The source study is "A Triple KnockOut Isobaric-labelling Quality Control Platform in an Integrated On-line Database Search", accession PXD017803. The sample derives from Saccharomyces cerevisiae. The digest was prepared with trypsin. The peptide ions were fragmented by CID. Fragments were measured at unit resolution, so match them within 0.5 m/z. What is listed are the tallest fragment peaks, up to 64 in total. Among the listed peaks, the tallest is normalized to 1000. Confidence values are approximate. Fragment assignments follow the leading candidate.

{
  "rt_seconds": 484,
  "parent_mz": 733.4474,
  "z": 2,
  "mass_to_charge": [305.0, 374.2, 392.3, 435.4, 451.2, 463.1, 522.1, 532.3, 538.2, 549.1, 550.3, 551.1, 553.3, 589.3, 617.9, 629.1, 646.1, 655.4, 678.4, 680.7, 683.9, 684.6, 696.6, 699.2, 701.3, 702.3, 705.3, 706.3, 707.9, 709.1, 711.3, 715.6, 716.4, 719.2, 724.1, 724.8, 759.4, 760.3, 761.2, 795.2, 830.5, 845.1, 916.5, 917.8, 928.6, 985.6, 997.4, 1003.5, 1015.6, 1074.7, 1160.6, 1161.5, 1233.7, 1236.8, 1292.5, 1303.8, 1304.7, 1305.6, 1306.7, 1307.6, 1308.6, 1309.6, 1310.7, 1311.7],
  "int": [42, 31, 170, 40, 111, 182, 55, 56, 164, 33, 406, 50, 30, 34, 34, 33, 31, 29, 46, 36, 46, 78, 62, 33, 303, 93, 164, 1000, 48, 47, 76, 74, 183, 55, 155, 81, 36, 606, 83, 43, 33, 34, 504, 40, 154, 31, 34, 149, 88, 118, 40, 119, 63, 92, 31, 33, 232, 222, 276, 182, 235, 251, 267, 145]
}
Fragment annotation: y1 = 451.2 | y2 = 538.2 | y4 = 706.3 | y6 = 916.5 | y7 = 1003.5 | y8 = 1074.7 | b1 = 392.3 | b2 = 463.1 | b3 = 550.3 | b5 = 760.3 | b7 = 928.6 | b8 = 1015.6 | y7-18 = 985.6 | b3-18 = 532.3 | b8-18 = 997.4 | a3 = 522.1 | b3 M+1 = 551.1 | b5 M+1 = 761.2
Matches: {"(+304.21)-SASPLPASK(+304.21)": "almost certain"}
Error: +2.8 ppm
Explained intensity: 48%
Bond coverage: 6 of 8
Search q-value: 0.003
Species: Saccharomyces cerevisiae
Observed mass: 1464.880 Da
Termini: one end was not made by the enzyme
Order not shown by the fragments: P4-L5, P6-A7